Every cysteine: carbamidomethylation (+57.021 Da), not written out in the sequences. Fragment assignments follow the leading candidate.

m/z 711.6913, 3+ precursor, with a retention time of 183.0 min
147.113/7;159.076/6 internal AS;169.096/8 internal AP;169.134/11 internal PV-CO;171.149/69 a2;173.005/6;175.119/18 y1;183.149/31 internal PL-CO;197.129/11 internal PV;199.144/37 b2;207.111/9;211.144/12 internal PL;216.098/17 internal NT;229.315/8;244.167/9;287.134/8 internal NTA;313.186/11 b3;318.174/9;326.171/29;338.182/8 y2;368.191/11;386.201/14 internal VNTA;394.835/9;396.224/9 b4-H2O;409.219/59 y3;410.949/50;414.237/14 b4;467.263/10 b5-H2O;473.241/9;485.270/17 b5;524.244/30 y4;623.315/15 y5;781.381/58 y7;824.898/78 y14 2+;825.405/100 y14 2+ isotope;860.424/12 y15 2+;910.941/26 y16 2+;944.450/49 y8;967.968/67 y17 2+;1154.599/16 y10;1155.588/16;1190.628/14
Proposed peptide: VVNTAPVEFPLYASVDAYR with a sodium ion in place of a proton (+21.982 Da) (unlocalised) [probable, 90%]

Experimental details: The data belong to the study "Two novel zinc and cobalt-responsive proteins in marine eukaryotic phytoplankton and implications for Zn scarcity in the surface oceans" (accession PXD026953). The sample: organism: Thalassiosira pseudonana; strain: CCMP1335; material: whole cells; treatment: zinc added (no cobalt); time: log phase; medium: EDTA-buffered trace metal seawater medium. Proteolysis: trypsin. Acquired on Q Exactive.